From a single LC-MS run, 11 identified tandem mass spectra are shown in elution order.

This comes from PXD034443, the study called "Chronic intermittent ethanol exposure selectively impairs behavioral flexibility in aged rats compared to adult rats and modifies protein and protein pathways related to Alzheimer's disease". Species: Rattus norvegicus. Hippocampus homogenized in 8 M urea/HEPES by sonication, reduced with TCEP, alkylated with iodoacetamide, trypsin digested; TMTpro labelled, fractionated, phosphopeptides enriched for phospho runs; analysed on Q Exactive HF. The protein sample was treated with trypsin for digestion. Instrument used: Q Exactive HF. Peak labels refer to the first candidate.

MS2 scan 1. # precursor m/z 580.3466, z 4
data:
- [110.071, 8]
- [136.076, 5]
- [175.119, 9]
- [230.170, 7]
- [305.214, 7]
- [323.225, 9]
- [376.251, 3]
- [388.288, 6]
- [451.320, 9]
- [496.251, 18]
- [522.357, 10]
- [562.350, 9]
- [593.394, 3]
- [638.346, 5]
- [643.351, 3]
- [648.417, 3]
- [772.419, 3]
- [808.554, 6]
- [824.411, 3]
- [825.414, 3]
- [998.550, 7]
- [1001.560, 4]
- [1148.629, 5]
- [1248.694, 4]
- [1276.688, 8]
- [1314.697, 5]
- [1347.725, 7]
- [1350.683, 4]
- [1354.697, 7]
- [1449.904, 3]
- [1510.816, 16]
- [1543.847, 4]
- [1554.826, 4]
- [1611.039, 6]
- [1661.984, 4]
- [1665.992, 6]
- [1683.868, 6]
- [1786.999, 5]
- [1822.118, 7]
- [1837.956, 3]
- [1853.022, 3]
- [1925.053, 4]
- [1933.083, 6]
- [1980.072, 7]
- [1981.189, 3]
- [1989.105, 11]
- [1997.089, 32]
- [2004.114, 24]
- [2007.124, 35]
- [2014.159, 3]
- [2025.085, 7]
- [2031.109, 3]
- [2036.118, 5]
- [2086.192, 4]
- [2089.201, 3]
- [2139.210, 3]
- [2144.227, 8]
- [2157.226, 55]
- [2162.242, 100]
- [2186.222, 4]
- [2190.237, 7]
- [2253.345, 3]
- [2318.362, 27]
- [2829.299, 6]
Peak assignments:
y1+ +R 175.119
y4+ +SAY 496.251
y9+ 1314.697
y11+ +PV 1510.816
b1+ +(+304.21)-A 376.251
b2+ +K(+304.21) 808.554
b7+ 1611.039
b11+ 1981.189
precursor+ 2318.362
Imm-Y 136.076
whole tag 305.214
Assignment: (+304.21)-AK(+304.21)PVSSK(+304.21)PDSAYR (confidence 0.90)
Modifications: a TMTpro tag on the N-terminus, a TMTpro tag on K2 and a TMTpro tag on K7; Theoretical neutral mass: 2317.3576 Da; Error: -0.1 ppm; Bond coverage: 7 of 12; Source protein: Fatty acid CoA ligase Acsl3 (Acsl3, Q63151); Residues: 57-69; Protein's organism: Rattus norvegicus; Precursor neutral mass: 2317.357 Da

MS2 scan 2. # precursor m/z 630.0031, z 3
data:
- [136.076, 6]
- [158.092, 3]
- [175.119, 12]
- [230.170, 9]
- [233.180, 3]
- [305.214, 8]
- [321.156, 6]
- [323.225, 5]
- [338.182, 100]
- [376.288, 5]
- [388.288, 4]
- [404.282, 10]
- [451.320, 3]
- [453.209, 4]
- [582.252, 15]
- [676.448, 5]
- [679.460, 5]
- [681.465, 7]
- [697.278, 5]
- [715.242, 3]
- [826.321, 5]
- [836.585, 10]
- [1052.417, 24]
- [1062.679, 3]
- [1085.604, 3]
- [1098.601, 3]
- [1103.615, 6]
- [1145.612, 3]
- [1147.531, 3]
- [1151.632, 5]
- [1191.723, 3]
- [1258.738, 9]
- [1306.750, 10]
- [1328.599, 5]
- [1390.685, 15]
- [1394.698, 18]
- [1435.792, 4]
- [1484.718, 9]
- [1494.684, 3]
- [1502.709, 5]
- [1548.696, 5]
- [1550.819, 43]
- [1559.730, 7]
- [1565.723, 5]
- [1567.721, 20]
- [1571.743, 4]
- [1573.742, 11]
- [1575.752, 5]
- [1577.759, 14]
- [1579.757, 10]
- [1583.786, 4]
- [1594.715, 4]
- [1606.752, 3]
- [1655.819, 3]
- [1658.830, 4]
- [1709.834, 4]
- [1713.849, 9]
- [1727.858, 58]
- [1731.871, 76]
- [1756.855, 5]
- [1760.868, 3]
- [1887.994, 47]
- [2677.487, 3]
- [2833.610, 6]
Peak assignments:
y1+ +R 175.119
y2+ +Y 338.182
y3+ +D 453.209
y4+ +E 582.252
y5+ +D 697.278
y6+ +E 826.321
y8+ +PE 1052.417
y9+ +K(+304.21) 1484.718
b1+ +(+304.21)-V 404.282
b2+ +K(+304.21) 836.585
b4+ +PE 1062.679
b5+ +E 1191.723
b6+ +D 1306.750
b7+ +E 1435.792
b8+ +D 1550.819
y1-NH3+ 158.092
y2-NH3+ 321.156
a1+ 376.288
precursor+ 1887.994
int. PEEDED 715.242
Imm-Y 136.076
whole tag 305.214
Assignment: (+304.21)-VK(+304.21)PEEDEDYR (confidence 0.99)
Modifications: a TMTpro tag on the N-terminus and a TMTpro tag on K2; Theoretical neutral mass: 1886.9871 Da; Error: +0.2 ppm; Bond coverage: 8 of 9; Source protein: Zinc finger protein 512 (Zfp512, A0A8I6A0X6); Residues: 108-117; Protein's organism: Rattus norvegicus; Precursor neutral mass: 1886.987 Da

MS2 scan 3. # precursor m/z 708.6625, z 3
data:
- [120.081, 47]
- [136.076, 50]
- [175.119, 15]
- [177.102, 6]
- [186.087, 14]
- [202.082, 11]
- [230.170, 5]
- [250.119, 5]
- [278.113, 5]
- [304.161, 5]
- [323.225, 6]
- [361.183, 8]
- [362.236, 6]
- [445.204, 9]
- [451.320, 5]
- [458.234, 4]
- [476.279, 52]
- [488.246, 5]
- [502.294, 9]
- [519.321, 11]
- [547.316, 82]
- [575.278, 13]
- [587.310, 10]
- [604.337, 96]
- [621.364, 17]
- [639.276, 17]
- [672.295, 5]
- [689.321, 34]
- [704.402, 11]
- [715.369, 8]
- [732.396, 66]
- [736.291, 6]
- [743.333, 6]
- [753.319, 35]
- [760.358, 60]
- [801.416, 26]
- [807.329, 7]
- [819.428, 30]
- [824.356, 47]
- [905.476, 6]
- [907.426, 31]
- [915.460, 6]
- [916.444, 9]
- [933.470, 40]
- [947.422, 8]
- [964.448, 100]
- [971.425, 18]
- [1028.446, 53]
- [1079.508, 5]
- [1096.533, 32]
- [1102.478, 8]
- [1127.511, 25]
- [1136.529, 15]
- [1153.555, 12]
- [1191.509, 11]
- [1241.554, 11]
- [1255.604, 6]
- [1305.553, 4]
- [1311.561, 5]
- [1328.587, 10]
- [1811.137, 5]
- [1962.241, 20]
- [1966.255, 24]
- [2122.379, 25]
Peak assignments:
y1+ +R 175.119
y2+ +E 304.161
y5+ +STM(+15.99) 639.276
y6+ +N 753.319
y7+ +A 824.356
y8+ +F 971.425
y9+ +G 1028.446
y10+ +Y 1191.509
y11+ +N 1305.553
b1+ +(+304.21)-G 362.236
b2+ +N 476.279
b3+ +A 547.316
b4+ +G 604.337
b5+ +Q 732.396
b6+ +S 819.428
b7+ +N 933.470
b8+ +Y 1096.533
b9+ +G 1153.555
y4-CH4SO+ 488.246
y5-CH4SO+ 575.278
y6-CH4SO+ 689.321
y6-NH3+ 736.291
y7-CH4SO+ 760.358
y7-NH3+ 807.329
y8-CH4SO+ 907.426
y9-CH4SO+ 964.448
y10-CH4SO+ 1127.511
y11-CH4SO+ 1241.554
y12-CH4SO+ 1328.587
b4-NH3+ 587.310
b5-NH3+ 715.369
b6-H2O+ 801.416
b7-H2O+ 915.460
b7-NH3+ 916.444
b8-NH3+ 1079.508
b9-NH3+ 1136.529
a3+ 519.321
a5+ 704.402
a7+ 905.476
int. NA 186.087
int. SN 202.082
int. NY-CO 250.119
int. NY 278.113
Imm-F 120.081
Imm-Y 136.076
Assignment: (+304.21)-GNAGQSNYGFANSTM(+15.99)ER (confidence 0.99)
Modifications: a TMTpro tag on the N-terminus and oxidation on M15; Theoretical neutral mass: 2122.9663 Da; Error: -0.3 ppm; Bond coverage: 14 of 16; Source protein: Fatty acid synthase (Fasn, P12785); Residues: 2021-2037; Protein's organism: Rattus norvegicus; Precursor neutral mass: 2122.966 Da

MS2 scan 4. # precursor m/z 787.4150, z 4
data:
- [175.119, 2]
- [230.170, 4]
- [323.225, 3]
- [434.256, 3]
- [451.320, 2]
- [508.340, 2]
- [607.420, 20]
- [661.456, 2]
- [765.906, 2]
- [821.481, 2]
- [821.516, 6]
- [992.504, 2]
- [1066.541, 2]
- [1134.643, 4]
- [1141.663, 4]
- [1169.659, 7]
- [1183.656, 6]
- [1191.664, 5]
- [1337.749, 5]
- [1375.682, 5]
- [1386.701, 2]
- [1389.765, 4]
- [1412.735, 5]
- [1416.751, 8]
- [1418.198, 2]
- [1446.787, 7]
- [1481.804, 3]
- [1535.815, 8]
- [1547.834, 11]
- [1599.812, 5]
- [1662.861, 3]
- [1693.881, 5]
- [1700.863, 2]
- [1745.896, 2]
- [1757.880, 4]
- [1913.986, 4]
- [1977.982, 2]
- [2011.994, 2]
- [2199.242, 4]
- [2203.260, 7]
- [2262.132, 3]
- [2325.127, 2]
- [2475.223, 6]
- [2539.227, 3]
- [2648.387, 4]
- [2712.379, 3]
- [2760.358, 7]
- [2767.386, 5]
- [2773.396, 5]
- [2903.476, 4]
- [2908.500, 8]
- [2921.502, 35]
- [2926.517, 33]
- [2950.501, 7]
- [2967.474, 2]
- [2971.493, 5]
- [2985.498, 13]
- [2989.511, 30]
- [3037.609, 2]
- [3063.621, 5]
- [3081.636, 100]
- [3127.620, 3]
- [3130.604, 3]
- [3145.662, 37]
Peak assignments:
y1+ +R 175.119
y2+ +K(+304.21) 607.420
y4+ +VD 821.516
y7+ +PTD 1134.643
y8+ +G 1191.664
y10+ +PT 1389.765
y11+ +G 1446.787
y12+ +T 1547.834
y13+ +D 1662.861
y16+ +PAM(+15.99) 1977.982
b1+ +(+304.21)-E 434.256
b8+ 1169.659
b10+ +PA 1337.749
b12+ +M(+15.99)D 1599.812
b13+ +T 1700.863
b14+ +G 1757.880
y12-NH3++ 765.906
y14-CH4SO+ 1745.896
y16-CH4SO+ 1913.986
b12-CH4SO+ 1535.815
b14-CH4SO+ 1693.881
b20-CH4SO+ 2262.132
a8+ 1141.663
Assignment: (+304.21)-EGPRPLSQPAM(+15.99)DTGPTGPTDVDK(+304.21)R (confidence 0.99)
Modifications: a TMTpro tag on the N-terminus, oxidation on M11 and a TMTpro tag on K23; Theoretical neutral mass: 3145.6323 Da; Error: -0.4 ppm; Bond coverage: 12 of 23; Source protein: RCG51505, isoform CRA_a (Palm3, A6IYB5); Residues: 133-156; Protein's organism: Rattus norvegicus; Precursor neutral mass: 3145.631 Da

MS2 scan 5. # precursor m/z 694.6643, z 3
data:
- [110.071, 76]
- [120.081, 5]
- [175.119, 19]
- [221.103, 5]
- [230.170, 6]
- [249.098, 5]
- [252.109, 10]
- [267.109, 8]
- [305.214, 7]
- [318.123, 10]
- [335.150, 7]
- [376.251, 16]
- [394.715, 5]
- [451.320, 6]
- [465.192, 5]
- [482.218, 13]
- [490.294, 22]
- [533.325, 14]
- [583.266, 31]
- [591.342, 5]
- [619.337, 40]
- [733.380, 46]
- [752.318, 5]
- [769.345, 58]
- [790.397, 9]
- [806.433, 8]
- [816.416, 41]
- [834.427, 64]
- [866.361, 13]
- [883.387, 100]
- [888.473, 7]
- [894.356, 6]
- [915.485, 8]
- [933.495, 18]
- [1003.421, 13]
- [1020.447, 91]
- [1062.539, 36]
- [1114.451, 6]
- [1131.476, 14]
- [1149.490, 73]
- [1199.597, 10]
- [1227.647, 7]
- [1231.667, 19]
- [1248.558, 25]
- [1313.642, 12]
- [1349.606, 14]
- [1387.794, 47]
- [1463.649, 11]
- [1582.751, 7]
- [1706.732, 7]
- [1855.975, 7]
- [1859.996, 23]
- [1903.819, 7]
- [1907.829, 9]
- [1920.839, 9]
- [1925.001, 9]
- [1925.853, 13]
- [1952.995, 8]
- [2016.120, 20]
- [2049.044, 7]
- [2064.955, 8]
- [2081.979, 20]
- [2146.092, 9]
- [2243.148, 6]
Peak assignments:
y1+ +R 175.119
y2+ +C(+57.02) 335.150
y3+ +F 482.218
y4+ +T 583.266
y5+ +W 769.345
y6+ +N 883.387
y7+ +H 1020.447
y8+ +E 1149.490
y9+ +V 1248.558
y10+ +T 1349.606
y11+ +N 1463.649
y13+ +NE 1706.732
b1+ +(+304.21)-A 376.251
b2+ +N 490.294
b3+ +E 619.337
b4+ +N 733.380
b5+ +T 834.427
b6+ +V 933.495
b7+ +E 1062.539
b8+ +H 1199.597
b9+ +N 1313.642
y2-NH3+ 318.123
y3-NH3+ 465.192
y5-NH3+ 752.318
y6-NH3+ 866.361
y7-NH3+ 1003.421
y8-H2O+ 1131.476
b5-H2O+ 816.416
b6-H2O+ 915.485
b11-H2O+ 1582.751
a3+ 591.342
a5+ 806.433
precursor+ 2081.979
int. EH-H2O 249.098
int. HN 252.109
int. EH 267.109
Imm-H 110.071
Imm-F 120.081
whole tag 305.214
Assignment: (+304.21)-ANENTVEHNWTFC(+57.02)R (confidence 0.99)
Modifications: a TMTpro tag on the N-terminus and carbamidomethylation on C13; Theoretical neutral mass: 2080.9710 Da; Error: +0.1 ppm; Bond coverage: 13 of 13; Source protein: Potassium channel tetramerization domain containing 6 (Kctd6, A0ABK0LS13); Residues: 224-237; Protein's organism: Rattus norvegicus; Precursor neutral mass: 2080.971 Da

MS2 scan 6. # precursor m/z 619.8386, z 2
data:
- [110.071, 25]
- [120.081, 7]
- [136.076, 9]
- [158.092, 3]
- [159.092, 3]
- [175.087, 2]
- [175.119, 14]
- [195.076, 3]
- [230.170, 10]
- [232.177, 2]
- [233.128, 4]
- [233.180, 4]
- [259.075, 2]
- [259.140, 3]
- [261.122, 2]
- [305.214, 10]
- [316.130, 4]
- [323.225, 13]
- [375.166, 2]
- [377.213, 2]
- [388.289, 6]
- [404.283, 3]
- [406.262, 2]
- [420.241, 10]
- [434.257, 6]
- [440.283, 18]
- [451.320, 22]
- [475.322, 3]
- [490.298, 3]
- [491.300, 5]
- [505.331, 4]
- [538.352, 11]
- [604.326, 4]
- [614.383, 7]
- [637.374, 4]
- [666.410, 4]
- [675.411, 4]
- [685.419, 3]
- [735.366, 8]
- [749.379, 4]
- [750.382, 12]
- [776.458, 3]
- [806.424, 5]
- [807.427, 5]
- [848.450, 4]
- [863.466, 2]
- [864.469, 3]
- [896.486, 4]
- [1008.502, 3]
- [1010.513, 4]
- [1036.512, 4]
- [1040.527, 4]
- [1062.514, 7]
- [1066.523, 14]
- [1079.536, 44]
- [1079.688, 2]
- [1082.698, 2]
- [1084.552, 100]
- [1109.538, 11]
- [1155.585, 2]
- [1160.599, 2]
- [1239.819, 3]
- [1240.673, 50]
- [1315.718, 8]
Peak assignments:
y1+ +R 175.119
y3+ +TT 377.213
y4+ +I 490.298
b1+ +(+304.21)-E 434.257
b3+ +WE 749.379
y1-NH3+ 158.092
y2-NH3+ 259.140
a1+ 406.262
Imm-W 159.092
whole tag 305.214
Assignment: (+304.21)-EWEITTR (confidence 0.90)
Modifications: a TMTpro tag on the N-terminus; Theoretical neutral mass: 1237.6627 Da; Error: -0.1 ppm; Bond coverage: 4 of 6; Source protein: Oxidation resistance protein 1 (Oxr1, Q4V8B0); Residues: 643-649; Protein's organism: Rattus norvegicus; Precursor neutral mass: 1237.663 Da

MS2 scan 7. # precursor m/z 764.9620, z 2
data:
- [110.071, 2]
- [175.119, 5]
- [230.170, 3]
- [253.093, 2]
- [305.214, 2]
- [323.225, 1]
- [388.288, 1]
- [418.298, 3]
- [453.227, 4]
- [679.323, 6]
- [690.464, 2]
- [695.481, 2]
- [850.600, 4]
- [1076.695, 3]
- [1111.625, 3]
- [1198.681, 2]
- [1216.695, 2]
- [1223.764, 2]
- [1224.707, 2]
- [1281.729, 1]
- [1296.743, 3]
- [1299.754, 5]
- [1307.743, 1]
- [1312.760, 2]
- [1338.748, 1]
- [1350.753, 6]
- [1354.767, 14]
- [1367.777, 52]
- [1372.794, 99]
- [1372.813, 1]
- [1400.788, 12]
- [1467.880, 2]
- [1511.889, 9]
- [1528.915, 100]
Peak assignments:
y1+ +R 175.119
y3+ +FM 453.227
y5+ +PE 679.323
y6+ +K(+304.21) 1111.625
b1+ +(+304.21)-L 418.298
b2+ +K(+304.21) 850.600
b4+ +PE 1076.695
b5+ +F 1223.764
precursor+ 1528.915
whole tag 305.214
Assignment: (+304.21)-LK(+304.21)PEFMR (confidence 0.90)
Modifications: a TMTpro tag on the N-terminus and a TMTpro tag on K2; Theoretical neutral mass: 1527.9093 Da; Error: +0.1 ppm; Bond coverage: 5 of 6; Precursor neutral mass: 1527.909 Da

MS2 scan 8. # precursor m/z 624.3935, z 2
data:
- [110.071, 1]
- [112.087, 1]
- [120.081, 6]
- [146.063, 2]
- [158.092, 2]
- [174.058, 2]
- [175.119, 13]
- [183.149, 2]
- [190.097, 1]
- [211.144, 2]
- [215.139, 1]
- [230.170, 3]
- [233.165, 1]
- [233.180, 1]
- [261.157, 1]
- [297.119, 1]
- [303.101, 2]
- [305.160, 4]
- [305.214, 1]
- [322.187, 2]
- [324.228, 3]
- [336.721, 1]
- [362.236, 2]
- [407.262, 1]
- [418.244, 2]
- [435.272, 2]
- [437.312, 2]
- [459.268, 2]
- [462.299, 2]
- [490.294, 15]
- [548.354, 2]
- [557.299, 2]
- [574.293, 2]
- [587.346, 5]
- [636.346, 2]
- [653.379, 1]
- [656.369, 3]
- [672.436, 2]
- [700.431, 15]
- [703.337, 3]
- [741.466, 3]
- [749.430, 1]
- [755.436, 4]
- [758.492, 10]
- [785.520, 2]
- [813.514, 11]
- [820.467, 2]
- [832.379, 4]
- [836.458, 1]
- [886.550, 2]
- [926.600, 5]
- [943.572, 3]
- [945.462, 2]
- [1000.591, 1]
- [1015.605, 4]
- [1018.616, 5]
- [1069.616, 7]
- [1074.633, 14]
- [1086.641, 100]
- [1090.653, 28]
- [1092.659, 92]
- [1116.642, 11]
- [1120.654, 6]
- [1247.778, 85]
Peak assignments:
y1+ +R 175.119
y2+ +F 322.187
y3+ +L 435.272
y4+ +L 548.354
y6+ +PL 758.492
y7+ +Q 886.550
b1+ +(+304.21)-G 362.236
b2+ +Q 490.294
b3+ +P 587.346
b4+ +L 700.431
b5+ +L 813.514
b6+ +L 926.600
y1-NH3+ 158.092
y2-NH3+ 305.160
y3-NH3+ 418.244
y6-NH3+ 741.466
a2+ 462.299
a4+ 672.436
a5+ 785.520
precursor+ 1247.778
Imm-R-NH3 112.087
Imm-F 120.081
whole tag 305.214
Assignment: (+304.21)-GQPLLLFR (confidence 0.99)
Modifications: a TMTpro tag on the N-terminus; Theoretical neutral mass: 1246.7722 Da; Error: +0.2 ppm; Bond coverage: 7 of 7; Source protein: D-3-phosphoglycerate dehydrogenase (Phgdh, O08651); Residues: 462-469; Protein's organism: Rattus norvegicus; Precursor neutral mass: 1246.772 Da

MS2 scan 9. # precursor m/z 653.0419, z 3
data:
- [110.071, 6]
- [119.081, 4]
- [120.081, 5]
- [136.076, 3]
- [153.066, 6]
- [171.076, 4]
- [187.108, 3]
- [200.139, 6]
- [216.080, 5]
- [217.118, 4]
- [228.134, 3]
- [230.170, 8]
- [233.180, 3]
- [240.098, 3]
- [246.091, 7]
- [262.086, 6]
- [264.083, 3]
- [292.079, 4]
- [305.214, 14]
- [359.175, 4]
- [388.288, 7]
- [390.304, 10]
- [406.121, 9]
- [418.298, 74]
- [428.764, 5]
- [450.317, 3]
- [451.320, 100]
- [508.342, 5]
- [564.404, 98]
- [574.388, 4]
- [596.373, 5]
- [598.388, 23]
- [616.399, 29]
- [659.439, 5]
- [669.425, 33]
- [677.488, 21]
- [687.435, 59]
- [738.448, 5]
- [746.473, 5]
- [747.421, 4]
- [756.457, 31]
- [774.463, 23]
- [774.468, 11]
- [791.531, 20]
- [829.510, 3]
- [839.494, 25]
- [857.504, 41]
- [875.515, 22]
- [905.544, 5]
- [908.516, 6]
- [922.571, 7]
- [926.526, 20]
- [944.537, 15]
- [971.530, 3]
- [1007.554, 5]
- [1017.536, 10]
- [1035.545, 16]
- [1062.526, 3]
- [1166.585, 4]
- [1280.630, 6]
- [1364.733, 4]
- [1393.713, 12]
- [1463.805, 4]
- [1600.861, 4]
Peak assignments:
y1+ +K(+304.21) 451.320
y2+ +L 564.404
y3+ +L 677.488
y4+ +N 791.531
y5+ +M 922.571
b1+ +(+304.21)-L 418.298
b3+ +PT 616.399
b4+ +A 687.435
b5+ +S 774.468
b6+ +T 875.515
b7+ +C(+57.02) 1035.545
b8+ +M 1166.585
b9+ +N 1280.630
b10+ +L 1393.713
y5-NH3+ 905.544
b3-H2O+ 598.388
b4-H2O+ 669.425
b5-H2O+ 756.457
b6-H2O+ 857.504
b7-H2O+ 1017.536
a1+ 390.304
a4+ 659.439
a5+ 746.473
a7+ 1007.554
int. NL-CO 200.139
int. NL 228.134
int. MN 246.091
int. TC(+57.02) 262.086
int. C(+57.02)M-CO 264.083
int. C(+57.02)M 292.079
int. MNL 359.175
int. C(+57.02)MN 406.121
whole tag 305.214
Assignment: (+304.21)-LPTASTC(+57.02)MNLLK(+304.21) (confidence 0.99)
Modifications: a TMTpro tag on the N-terminus, carbamidomethylation on C7 and a TMTpro tag on K12; Theoretical neutral mass: 1956.1033 Da; Error: +0.3 ppm; Bond coverage: 10 of 11; Precursor neutral mass: 1956.104 Da

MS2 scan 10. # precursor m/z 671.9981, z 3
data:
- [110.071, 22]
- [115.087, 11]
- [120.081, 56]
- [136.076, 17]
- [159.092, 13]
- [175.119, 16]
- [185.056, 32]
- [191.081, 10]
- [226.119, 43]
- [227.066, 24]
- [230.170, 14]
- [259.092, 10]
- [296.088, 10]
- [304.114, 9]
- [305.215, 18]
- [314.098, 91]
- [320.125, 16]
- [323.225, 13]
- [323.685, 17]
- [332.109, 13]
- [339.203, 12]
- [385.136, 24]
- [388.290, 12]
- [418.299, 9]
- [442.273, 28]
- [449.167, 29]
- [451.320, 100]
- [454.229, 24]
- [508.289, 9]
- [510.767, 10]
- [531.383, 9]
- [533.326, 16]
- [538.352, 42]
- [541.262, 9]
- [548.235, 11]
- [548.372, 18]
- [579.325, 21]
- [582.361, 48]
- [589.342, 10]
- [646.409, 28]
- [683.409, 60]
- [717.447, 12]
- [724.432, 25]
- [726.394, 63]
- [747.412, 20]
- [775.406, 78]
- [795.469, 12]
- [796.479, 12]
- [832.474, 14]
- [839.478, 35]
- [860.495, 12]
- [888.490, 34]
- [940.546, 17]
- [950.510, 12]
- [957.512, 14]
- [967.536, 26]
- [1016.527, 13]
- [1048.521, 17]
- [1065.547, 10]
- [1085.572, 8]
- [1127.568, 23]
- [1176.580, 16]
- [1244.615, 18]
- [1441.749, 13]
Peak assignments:
y1+ +K(+304.21) 451.320
y2+ +M 582.361
y3+ +T 683.409
y6+ +GSL 940.546
b3+ +(+42.01)-SDS 332.109
b2-H2O+ 227.066
b3-H2O+ 314.098
b4-H2O+ 385.136
a3+ 304.114
int. PQL 339.203
int. PQLD 454.229
int. PQLDS 541.262
whole tag 305.215
Assignment: (+42.01)-SDSAPQLDSMGSLTMK(+304.21) (confidence 0.90)
Modifications: acetylation on the N-terminus and a TMTpro tag on K16; Theoretical neutral mass: 2012.9719 Da; Error: +0.3 ppm; Bond coverage: 5 of 15; Source protein: E3 ubiquitin-protein ligase (Itch, A0A0G2K9T1); Residues: 2-17; Protein's organism: Rattus norvegicus; Precursor neutral mass: 2012.972 Da

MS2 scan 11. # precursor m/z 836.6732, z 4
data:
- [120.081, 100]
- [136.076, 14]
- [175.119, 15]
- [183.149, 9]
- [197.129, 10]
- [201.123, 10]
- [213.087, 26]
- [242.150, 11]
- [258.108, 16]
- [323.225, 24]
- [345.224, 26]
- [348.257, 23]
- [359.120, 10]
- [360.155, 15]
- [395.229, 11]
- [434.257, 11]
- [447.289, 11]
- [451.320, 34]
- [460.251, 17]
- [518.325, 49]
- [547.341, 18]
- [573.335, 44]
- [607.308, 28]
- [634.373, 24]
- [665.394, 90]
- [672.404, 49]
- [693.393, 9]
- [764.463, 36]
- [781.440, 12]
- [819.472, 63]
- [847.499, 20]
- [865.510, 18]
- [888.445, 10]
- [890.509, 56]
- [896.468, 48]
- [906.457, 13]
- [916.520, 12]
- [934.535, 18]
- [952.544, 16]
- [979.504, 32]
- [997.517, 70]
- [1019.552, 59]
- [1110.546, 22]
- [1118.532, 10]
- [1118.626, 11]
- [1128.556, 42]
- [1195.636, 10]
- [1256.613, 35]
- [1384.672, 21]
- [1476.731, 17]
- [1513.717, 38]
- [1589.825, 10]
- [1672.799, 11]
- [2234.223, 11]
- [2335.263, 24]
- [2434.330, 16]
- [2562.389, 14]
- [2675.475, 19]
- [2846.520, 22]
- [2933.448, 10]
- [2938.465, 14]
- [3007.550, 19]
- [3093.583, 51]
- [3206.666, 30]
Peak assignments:
y1+ +R 175.119
y3+ +AV 345.224
y4+ +D 460.251
y5+ +I 573.335
y6+ +V 672.404
y7+ +F 819.472
y8+ +A 890.509
y9+ +E 1019.552
y10+ +V 1118.626
y14+ 1476.731
y15+ +I 1589.825
b1+ +(+304.21)-E 434.257
b2+ +I 547.341
b3+ +S 634.373
b4+ +F 781.440
b5+ +D 896.468
b6+ +T 997.517
b7+ +M 1128.556
b8+ +Q 1256.613
b9+ +Q 1384.672
b10+ +E 1513.717
b6-H2O+ 979.504
b7-H2O+ 1110.546
int. IS 201.123
int. LQ 242.150
int. QE 258.108
int. GADD 359.120
Imm-F 120.081
Assignment: (+304.21)-EISFDTMQQELQIGADDVEAFVIDAVR (confidence 0.99)
Modifications: a TMTpro tag on the N-terminus; Theoretical neutral mass: 3342.6614 Da; Error: +0.7 ppm; Bond coverage: 21 of 26; Source protein: Eukaryotic translation initiation factor 3 subunit M (Eif3m, A6HNV6); Residues: 291-317; Protein's organism: Rattus norvegicus; Precursor neutral mass: 3342.664 Da